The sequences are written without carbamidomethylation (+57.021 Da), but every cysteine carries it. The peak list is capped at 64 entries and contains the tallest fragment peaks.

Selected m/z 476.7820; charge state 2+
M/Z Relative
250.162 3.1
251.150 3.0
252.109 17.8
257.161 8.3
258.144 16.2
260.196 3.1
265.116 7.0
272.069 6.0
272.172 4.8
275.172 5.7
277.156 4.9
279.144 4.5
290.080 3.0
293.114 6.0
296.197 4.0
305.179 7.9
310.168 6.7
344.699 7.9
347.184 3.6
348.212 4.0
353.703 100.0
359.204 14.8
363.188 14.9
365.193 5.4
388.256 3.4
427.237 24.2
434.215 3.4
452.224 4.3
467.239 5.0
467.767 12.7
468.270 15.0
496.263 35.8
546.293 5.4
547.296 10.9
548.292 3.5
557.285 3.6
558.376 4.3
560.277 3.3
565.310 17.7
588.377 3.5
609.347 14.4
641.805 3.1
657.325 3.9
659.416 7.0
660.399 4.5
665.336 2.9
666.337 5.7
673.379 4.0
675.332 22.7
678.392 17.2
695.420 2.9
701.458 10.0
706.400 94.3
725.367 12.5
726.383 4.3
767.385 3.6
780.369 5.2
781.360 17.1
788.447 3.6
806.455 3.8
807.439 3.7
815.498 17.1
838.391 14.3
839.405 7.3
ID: HNLSLLQK
Estimated confidence: 99%
Modifications: none; Chemical formula: C42H73N13O12; Calculated monoisotopic mass: 951.5502 Da; Precursor error: -0.8 ppm; Bonds covered: 7 of 7; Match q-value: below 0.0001; From protein: PrkA protein (prkA, Q1D060); Position in protein: 419-426; Taxon: Myxococcus xanthus; Residues whose order the peaks leave open: none
Interpreted peaks:
252.109,b2
257.161,y2-H2O
258.144,y2-NH3
275.172,y2
347.184,b3-H2O
365.193,b3
388.256,y3
434.215,b4-H2O
452.224,b4
468.270,precursor-NH3^2+
547.296,b5-H2O
565.310,b5
588.377,y5
678.392,b6
701.458,y6
788.447,b7-H2O
806.455,b7
815.498,y7
Another precursor seems to contribute: VFPLHSPR/2 at m/z 476.77, with y2 272.172, y3 359.204, y4 496.263, y5 609.347, y6 706.400

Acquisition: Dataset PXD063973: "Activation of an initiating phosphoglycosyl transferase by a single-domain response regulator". The sample comes from Myxococcus xanthus DK 1622. Recorded for this sample: strain: DK1622 background; material: cells. Enzymatic digestion was performed using trypsin. Peptides were fragmented with HCD and the spectra were recorded on Orbitrap Exploris 480.